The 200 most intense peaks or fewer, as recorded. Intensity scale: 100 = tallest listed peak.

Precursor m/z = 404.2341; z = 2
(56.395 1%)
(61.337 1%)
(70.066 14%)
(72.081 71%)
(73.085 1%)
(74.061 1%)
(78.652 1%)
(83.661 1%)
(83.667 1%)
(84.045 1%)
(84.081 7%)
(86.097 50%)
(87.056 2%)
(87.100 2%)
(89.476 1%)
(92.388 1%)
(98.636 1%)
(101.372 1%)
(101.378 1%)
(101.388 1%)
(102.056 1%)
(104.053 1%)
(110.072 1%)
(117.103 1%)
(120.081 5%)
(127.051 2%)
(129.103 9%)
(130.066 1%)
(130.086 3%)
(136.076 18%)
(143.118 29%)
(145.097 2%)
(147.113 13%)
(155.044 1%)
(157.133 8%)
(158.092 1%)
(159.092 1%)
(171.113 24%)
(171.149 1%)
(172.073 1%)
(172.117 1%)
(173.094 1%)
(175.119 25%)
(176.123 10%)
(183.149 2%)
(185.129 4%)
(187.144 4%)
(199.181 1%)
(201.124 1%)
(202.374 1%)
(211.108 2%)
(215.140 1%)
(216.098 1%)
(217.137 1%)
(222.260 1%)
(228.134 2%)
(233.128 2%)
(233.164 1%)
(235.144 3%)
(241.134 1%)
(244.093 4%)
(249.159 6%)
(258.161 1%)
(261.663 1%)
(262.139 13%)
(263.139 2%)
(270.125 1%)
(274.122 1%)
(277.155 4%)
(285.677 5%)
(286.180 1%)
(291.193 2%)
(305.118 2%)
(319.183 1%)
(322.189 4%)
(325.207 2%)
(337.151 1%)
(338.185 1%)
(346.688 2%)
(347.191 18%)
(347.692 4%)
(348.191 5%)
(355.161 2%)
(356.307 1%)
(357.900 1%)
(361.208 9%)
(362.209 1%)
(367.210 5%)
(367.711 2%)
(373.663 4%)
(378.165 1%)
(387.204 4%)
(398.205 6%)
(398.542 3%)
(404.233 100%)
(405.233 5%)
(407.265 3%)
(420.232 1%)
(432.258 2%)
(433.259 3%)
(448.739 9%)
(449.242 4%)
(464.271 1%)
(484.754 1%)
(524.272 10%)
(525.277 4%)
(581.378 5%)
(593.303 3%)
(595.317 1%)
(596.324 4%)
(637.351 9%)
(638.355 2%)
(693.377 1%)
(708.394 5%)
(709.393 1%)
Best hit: VAIYVDK
Confidence: 99%
Other contenders: none
Molecular formula: C38H62N8O11; Bond coverage: 6 of 6; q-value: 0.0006; Protein match: NADPH--cytochrome P450 reductase (PSYICH_LOCUS1634, A0A9P0CGC0); Residues: 207-213; Observed mass: 806.454 Da
Ion assignments:
72.081: immonium V
73.085: immonium V iso1
84.081: immonium K-NH3
86.097: immonium L/I
87.100: immonium L/I iso1
129.103: y1-H2O
130.086: y1-NH3
136.076: immonium Y
143.118: a2
147.113: y1
157.133: AI-CO internal
171.113: b2
172.117: b2 iso1
185.129: AI internal
235.144: YV-CO internal
249.159: IY-CO internal
262.139: y2
263.139: YV internal
277.155: IY internal
319.183: y5++
348.191: AIY internal
361.208: y3
362.209: y3 iso1
378.165: YVD internal
404.233: parent++
524.272: y4
525.277: y4 iso1
637.351: y5
638.355: y5 iso1
708.394: y6
709.393: y6 iso1

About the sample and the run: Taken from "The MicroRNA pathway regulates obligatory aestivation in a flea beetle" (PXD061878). This sample is of Psylliodes chrysocephalus origin. Sample conditions: material: whole body, adult females (pool of 4). Digest: trypsin. MS2 spectra: HCD, acquired on Q Exactive.